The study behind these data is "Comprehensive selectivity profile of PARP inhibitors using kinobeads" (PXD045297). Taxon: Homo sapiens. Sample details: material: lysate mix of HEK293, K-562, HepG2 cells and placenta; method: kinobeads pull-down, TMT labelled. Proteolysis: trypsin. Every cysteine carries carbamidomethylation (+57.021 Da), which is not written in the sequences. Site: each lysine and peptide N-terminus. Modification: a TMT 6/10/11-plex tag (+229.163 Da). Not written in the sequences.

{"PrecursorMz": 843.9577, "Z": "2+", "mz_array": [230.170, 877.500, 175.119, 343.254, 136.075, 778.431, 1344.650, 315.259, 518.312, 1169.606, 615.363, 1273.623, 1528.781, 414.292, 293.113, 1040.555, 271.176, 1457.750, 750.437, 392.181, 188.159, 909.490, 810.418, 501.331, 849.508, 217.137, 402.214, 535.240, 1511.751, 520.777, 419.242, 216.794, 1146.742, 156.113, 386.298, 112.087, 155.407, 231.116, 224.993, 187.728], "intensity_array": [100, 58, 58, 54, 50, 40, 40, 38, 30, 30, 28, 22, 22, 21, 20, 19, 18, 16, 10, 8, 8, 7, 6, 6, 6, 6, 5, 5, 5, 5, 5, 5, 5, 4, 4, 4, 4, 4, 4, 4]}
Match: LASNYVYEVMLR (0.99)
Modifications: only the fixed ones; Formula: C74[13C]4H124N17[15N]O21S; Matched intensity: 88%; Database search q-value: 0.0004; Protein: Tyrosine-protein kinase Tec (TEC, P42680); Residues: 589-600; Protein's organism: Homo sapiens; Observed mass: 1685.901 Da; Order not fixed by the main ion series: M10-L11
Explained peaks: immonium R-NH3 at 112.087, immonium Y at 136.075, y1 at 175.119, cleaved tag at 230.170, int VM at 231.116, y2-NH3 at 271.176, int YE at 293.113, a1 at 315.259, b1 at 343.254, a2 at 386.298, int VYE at 392.181, y3-NH3 at 402.214, b2 at 414.292, y3 at 419.242, b3 at 501.331, y4 at 518.312, b4 at 615.363, a5 at 750.437, b5 at 778.431, y6 at 810.418, a6 at 849.508, b6 at 877.500, y7 at 909.490, b7 at 1040.555, b8 at 1169.606, y10 at 1273.623, y11 at 1344.650